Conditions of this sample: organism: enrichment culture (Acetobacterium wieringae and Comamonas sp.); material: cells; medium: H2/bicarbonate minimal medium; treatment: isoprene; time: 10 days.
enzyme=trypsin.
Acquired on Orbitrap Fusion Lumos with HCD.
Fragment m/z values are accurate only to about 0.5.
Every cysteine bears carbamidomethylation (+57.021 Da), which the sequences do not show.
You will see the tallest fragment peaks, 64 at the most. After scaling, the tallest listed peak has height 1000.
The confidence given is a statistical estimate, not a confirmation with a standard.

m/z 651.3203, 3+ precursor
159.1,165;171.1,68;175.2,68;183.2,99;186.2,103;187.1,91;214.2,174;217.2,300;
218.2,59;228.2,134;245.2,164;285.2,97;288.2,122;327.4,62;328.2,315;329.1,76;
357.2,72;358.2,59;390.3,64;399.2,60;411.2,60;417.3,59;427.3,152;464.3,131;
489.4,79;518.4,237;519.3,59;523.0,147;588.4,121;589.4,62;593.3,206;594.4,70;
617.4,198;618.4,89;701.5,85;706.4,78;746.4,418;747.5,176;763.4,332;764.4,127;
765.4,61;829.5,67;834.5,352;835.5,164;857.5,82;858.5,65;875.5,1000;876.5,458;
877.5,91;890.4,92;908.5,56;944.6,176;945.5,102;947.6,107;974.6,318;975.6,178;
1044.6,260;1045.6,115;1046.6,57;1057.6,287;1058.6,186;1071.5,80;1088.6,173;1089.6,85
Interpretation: SVDTSM[+15.9949]GLTPLAGLEMGTR
Conf.: confident, 99%
Chemical formula: C80H138N22O30S2
Calculated mass: 1950.9391 Da
Mass error: +0.0 ppm
Explained intensity: 31%
Bond coverage: 8 of 18
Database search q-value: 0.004
Order not shown by the fragments: S1-T9, M16-T18
Peak annotations:
159.1: a2
175.2: y1
464.3: y4
523.0: y10^2
593.3: y5
594.4: y5+i
706.4: y6
746.4: y7-NH3
747.5: y7-NH3+i
763.4: y7
764.4: y7+i
834.5: y8
835.5: y8+i
890.4: b9-H2O
908.5: b9
947.6: y9
1044.6: y10
1045.6: y10+i